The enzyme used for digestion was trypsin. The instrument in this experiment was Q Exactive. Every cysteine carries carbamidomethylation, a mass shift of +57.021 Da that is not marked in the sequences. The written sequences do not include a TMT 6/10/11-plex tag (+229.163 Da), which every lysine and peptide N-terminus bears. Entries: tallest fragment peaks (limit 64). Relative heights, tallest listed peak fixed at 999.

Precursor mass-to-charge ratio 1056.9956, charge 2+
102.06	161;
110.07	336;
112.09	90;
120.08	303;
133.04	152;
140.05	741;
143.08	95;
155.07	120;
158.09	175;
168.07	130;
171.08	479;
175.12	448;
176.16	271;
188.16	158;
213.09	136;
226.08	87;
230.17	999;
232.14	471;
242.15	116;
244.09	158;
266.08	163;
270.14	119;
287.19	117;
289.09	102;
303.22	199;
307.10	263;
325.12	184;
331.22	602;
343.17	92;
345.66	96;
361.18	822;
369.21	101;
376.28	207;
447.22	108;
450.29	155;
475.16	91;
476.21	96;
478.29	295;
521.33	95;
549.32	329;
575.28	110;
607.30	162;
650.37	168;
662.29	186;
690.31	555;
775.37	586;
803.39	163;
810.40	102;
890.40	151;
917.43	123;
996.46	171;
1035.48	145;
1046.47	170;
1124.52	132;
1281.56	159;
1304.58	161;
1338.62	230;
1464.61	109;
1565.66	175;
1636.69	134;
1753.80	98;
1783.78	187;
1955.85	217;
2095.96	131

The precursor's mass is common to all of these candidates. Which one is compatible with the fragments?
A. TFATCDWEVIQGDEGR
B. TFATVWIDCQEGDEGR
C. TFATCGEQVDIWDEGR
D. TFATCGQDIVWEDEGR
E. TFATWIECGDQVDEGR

Choice C (TFATCGEQVDIWDEGR).

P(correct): 99%
Identified fragments:
ion	m/z
imm E	102.06
imm R-NH3	112.09
imm F	120.08
imm C(cam)	133.04
y1-NH3	158.09
y1	175.12
tag ion	230.17
y2	232.14
a1	303.22
b1	331.22
y3-H2O	343.17
y3	361.18
a2	450.29
CGEQ internal	475.16
y4	476.21
b2	478.29
a3	521.33
b3	549.32
b4	650.37
y5	662.29
y6	775.37
b5	810.40
y7	890.40
b7	996.46
b8	1124.52
b10	1338.62